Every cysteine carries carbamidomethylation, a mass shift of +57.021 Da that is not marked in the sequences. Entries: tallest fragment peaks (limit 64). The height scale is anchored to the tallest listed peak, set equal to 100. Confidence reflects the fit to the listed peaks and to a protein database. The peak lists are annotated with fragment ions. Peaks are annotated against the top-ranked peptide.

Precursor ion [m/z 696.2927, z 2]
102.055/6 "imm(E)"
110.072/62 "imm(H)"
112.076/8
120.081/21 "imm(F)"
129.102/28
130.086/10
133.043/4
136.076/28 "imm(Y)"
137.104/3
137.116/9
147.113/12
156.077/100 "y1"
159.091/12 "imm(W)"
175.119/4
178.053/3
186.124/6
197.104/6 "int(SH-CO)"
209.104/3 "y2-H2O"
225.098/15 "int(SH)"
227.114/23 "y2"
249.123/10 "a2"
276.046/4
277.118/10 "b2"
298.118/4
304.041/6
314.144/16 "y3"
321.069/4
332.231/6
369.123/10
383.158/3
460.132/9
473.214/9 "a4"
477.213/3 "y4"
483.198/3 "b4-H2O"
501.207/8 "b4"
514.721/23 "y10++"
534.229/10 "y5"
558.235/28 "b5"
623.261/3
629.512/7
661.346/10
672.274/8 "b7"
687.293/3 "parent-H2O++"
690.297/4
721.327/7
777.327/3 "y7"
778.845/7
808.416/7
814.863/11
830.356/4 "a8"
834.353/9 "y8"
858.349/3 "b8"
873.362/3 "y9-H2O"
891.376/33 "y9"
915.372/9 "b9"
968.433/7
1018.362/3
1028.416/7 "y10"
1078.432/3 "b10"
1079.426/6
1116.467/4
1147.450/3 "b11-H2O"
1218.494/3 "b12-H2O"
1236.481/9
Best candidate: FESHGGGWGYSAH, probability 99%
Modifications: none | Formula: C63H78N18O19 | Theoretical neutral mass: 1390.5691 Da | Explained intensity: 69% | Protein: E3 ubiquitin-protein ligase MYCBP2 (MYCBP2, O75592) | Species: Homo sapiens | Order not shown by the fragments: F1-E2

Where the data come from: This one is from Homo sapiens. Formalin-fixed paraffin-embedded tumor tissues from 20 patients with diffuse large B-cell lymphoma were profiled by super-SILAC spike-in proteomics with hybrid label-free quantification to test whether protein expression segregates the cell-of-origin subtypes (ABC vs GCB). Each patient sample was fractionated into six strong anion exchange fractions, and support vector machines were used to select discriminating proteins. Conditions of this sample: material: formalin-fixed paraffin-embedded tumor tissue; clinical group: diffuse large B-cell lymphoma; mixed: patient tumor and super-SILAC cell line standard; extract: tryptic peptides, strong anion exchange fractionation. Spectra were acquired by HCD fragmentation.